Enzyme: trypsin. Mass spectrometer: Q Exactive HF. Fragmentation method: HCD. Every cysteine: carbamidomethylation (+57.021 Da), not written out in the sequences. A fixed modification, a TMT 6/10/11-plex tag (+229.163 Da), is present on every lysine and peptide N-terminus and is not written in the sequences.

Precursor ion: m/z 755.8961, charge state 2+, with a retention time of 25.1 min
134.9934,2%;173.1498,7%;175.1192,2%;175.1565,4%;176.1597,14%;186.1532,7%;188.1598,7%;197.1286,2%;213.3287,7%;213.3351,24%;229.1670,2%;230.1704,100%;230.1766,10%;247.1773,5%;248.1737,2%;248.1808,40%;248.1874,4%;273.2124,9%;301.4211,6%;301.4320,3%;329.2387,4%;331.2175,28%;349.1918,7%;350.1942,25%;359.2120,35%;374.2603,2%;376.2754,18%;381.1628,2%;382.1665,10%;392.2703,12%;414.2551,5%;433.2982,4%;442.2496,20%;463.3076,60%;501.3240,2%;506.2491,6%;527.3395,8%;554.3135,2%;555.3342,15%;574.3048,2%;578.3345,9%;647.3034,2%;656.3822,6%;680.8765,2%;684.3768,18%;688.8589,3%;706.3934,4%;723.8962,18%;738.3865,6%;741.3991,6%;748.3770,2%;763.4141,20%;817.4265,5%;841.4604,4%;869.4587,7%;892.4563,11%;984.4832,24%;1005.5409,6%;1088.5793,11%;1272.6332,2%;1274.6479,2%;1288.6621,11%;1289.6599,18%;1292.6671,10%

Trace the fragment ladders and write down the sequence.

The precursor ion at m/z 755.8961 carries charge 2+, so its neutral mass is 1509.778 Da.

Series: y; read from: C-terminus; start: water plus a proton (19.018):
y1 376.2754: +357.2576 = K(+229.16)
y2 463.3076: +87.0322 = S
y3 578.3345: +115.0269 = D
y4 706.3934: +128.0589 = Q
y5 763.4141: +57.0207 = G
y6 892.4563: +129.0422 = E
y7 1005.5409: +113.0846 = L/I
Mass difference, last y ion to MH+: 505.24 = possibly E + M(+15.99), after taking off the terminal +229.16 (order not shown)

Here is the b series, read from the N-terminus and starting from a proton (1.007):
b1 359.2120: +358.2047 = E with the terminal +229.16
b2 506.2491: +147.0371 = M(+15.99)
b4 748.3770: +242.1279 = possibly E + L/I (order not shown)

Match: EM(ox)LEGQDSK, calculated mass 1509.775 Da. These steps cannot tell L from I.

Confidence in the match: near certain, 99%
Matched peaks: 230.1704 is tag ion; 463.3076 is y2; 359.2120 is b1; 331.2175 is a1; 984.4832 is b7-CH4SO; 442.2496 is b2-CH4SO; 763.4141 is y5; 376.2754 is y1; 684.3768 is b4-CH4SO; 723.8962 is precursor-CH4SO 2+; 555.3342 is b3-CH4SO; 1088.5793 is y8-CH4SO; 892.4563 is y6; 578.3345 is y3; 869.4587 is b6-CH4SO; 1005.5409 is y7; 506.2491 is b2; 741.3991 is b5-CH4SO; 706.3934 is y4; 748.3770 is b4